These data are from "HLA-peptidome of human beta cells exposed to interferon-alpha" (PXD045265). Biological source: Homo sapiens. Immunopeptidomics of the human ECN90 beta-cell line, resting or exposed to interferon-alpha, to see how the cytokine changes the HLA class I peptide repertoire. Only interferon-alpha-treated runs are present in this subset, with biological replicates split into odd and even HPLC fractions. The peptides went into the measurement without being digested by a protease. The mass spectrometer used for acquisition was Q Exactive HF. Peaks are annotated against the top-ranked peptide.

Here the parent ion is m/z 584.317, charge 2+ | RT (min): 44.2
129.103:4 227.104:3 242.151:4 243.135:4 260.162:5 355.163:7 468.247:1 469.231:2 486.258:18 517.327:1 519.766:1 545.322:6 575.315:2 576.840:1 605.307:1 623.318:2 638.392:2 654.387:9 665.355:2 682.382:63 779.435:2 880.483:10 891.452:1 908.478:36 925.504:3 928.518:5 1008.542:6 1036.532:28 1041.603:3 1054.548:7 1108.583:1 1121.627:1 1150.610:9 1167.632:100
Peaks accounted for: {"internal PE": 227.104, "y2-H2O": 242.151, "y2-NH3": 243.135, "y2": 260.162, "internal PEQ": 355.163, "y4-H2O": 468.247, "y4-NH3": 469.231, "y4": 486.258, "a4": 517.327, "b4": 545.322, "parent-H2O(2+)": 575.315, "y5-H2O": 605.307, "y5": 623.318, "a5": 654.387, "b5-NH3": 665.355, "b5": 682.382, "b6": 779.435, "a7": 880.483, "b7-NH3": 891.452, "b7": 908.478, "a8": 1008.542, "b8": 1036.532, "parent": 1167.632}
Proposed sequence: RQLFHPEQL (prob. 50%); or RQIFHPEQL (prob. 50%)